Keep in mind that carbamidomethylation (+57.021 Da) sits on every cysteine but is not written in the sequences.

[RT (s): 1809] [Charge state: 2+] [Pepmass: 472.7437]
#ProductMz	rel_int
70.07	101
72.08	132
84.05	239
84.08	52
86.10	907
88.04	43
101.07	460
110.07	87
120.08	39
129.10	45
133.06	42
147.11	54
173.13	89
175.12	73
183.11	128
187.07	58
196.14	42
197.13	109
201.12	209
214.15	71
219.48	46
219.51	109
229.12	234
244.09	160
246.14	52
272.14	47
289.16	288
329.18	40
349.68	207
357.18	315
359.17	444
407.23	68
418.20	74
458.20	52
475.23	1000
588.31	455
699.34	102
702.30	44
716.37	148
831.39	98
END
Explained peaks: y1+ +R at 175.12; y3+ +GG at 289.16; y4+ +E at 418.20; y5+ +G at 475.23; y6+ +I at 588.31; y7+ +Q at 716.37; y8+ +D at 831.39; b2+ +LD at 229.12; b3+ +Q at 357.18; y3-NH3+ at 272.14; y5-NH3+ at 458.20; y7-NH3+ at 699.34; y7-H2O++ at 349.68; a2+ at 201.12; a3+ at 329.18; internal GE at 187.07; internal DQ at 244.09; imm E-H2O at 84.05; imm L/I at 86.10; imm D at 88.04; imm Q at 101.07
Top hit: LDQIGEGGR (0.99)
Mods: none; Calculated mass: 943.4723 Da; Mass error: +0.6 ppm; Bonds covered: 7 of 8; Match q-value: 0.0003; Stretches of unproven order: none

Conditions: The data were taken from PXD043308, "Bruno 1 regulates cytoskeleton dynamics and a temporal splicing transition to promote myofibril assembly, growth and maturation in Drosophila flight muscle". Organism(s): Drosophila melanogaster. The sample: material: flight muscle. enzyme=trypsin. The spectra come from Q Exactive HF, and fragmentation was by HCD.